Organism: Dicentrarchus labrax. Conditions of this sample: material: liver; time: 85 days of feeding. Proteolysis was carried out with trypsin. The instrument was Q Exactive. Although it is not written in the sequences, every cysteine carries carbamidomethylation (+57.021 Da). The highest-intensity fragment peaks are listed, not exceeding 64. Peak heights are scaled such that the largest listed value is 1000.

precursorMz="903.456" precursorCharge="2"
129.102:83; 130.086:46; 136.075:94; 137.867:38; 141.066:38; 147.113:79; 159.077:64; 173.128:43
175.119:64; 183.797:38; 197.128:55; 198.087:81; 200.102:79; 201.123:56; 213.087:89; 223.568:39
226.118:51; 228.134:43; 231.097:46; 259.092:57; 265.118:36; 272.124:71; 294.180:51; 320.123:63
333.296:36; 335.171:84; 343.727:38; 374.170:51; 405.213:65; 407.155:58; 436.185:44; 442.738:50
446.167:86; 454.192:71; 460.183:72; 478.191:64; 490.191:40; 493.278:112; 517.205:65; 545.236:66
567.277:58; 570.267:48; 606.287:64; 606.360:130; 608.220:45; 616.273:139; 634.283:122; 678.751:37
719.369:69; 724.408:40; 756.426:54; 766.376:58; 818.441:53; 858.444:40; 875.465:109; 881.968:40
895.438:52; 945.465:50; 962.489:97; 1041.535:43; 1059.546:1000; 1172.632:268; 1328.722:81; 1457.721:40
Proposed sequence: ASGFDGVLPSGPDIAQFK (0.99)
Cleavages seen: 11 of 17 | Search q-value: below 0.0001 | Order taken from the database: A1-S2, G3-D5, G6-V7, P12-D13, A15-Q16
Assignments: 129.102: y1-H2O, 130.086: y1-NH3, 141.066: b2-H2O, 147.113: y1, 159.077: b2, 198.087: b3-H2O, 200.102: int. AQ, 213.087: int. PD, 272.124: int. DGV, 294.180: y2, 320.123: int. GFD, 405.213: y3-NH3, 407.155: int. SGFD, 454.192: int. PSGPD, 460.183: b5-H2O, 478.191: b5, 493.278: y4, 517.205: b6-H2O, 567.277: int. PSGPDI, 606.287: a7, 606.360: y5, 616.273: b7-H2O, 634.283: b7, 818.441: y7, 875.465: y8, 945.465: y9-NH3, 962.489: y9, 1041.535: y10-H2O, 1059.546: y10, 1172.632: y11, 1328.722: y13